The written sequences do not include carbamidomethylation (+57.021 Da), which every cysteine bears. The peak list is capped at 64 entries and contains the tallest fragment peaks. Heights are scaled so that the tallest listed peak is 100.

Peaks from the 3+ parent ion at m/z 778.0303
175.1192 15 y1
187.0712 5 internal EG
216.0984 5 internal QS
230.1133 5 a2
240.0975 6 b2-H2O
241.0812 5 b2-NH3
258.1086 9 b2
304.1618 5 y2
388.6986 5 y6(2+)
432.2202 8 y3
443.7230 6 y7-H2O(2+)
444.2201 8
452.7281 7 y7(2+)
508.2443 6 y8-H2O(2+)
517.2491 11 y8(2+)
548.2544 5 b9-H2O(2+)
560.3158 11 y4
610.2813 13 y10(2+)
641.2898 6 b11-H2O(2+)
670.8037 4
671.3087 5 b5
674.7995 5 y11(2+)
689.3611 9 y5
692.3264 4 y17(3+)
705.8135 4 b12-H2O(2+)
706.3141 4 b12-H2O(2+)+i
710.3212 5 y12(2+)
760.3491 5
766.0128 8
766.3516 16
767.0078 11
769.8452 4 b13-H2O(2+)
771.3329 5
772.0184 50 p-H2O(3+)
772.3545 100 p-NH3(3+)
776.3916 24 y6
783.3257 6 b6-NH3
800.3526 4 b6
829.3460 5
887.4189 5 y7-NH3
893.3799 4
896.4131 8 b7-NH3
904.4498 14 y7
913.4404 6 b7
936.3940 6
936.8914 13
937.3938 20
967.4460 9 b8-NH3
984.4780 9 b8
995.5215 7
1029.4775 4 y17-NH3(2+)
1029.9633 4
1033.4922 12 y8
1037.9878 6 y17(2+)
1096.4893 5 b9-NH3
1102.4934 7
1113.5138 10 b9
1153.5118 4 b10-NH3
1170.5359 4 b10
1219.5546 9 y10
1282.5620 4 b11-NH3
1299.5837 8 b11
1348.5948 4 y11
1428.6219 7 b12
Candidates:
1. QEQERELAEGEEQSEKQER (prob. 99%)
Modifications: none | Calculated monoisotopic mass: 2331.0575 Da | Bonds covered: 15 of 18 | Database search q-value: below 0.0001 | Source protein: Trichohyalin (TCHH, Q07283) | Residues: 142-160 | Species: Homo sapiens | Neutral mass: 2331.069 Da | Residues whose order the peaks leave open: Q1-E2, Q3-R5

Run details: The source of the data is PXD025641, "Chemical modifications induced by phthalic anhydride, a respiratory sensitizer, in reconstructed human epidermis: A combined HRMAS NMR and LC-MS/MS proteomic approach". Source species: Homo sapiens. Sample conditions: material: reconstructed human epidermis. The peptides result from digestion with trypsin. The instrument in this experiment was Q Exactive HF.